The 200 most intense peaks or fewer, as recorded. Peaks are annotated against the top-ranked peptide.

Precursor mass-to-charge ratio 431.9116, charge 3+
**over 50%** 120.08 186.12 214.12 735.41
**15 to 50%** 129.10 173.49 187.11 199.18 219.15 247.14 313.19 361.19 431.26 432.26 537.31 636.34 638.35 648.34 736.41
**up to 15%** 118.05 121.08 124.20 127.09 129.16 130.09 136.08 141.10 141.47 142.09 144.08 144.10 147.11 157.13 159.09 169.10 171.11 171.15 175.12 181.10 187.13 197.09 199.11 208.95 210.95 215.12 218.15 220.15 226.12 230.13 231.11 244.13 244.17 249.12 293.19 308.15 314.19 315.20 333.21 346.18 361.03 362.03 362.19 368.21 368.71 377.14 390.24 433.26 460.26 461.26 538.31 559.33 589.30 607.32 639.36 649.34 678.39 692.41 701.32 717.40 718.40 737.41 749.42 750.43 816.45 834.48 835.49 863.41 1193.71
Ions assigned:
ion	m/z
y1	147.11
y2	333.21
y3	390.24
y4	537.31
y5	638.35
y6	735.41
y6++	368.21
y7	834.48
b2	247.14
b3	361.19
b4	460.26
b5	559.33
y1-H2O	129.10
y1-NH3	130.09
y2-H2O	315.20
y3-NH3++	187.11
y6-H2O	717.40
a2	219.15
a4	432.26
internal PT-CO	171.11
internal PT-H2O	181.10
internal VN-CO	186.12
internal PT	199.11
internal VN	214.12
internal TF-H2O	231.11
internal GK(+58.01)	244.13
internal TF	249.12
internal VNV	313.19
internal PTF	346.18
internal PTFGK(+58.01)	589.30
imm F	120.08
imm F isotope	121.08
internal VN-CO isotope	187.13
internal VN isotope	215.12
a2 isotope	220.15
internal VNV isotope	314.19
b3 isotope	362.19
y6++ isotope	368.71
b4 isotope	461.26
y4 isotope	538.31
y5 isotope	639.36
y6-H2O isotope	718.40
y6 isotope	736.41
y6 2nd isotope	737.41
y7 isotope	835.49
Assignment: FVNVVPTFGK(+58.01)K [0.75]; or something unlisted [0.25]
Measured neutral mass: 1292.713 Da

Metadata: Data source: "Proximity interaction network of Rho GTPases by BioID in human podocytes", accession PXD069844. Biological source: Homo sapiens. Sample conditions: material: immortalized podocytes, streptavidin pulldown; treatment: BioID bait Cdc42; genotype: wild type. The protease here was trypsin. Measured on Orbitrap Fusion.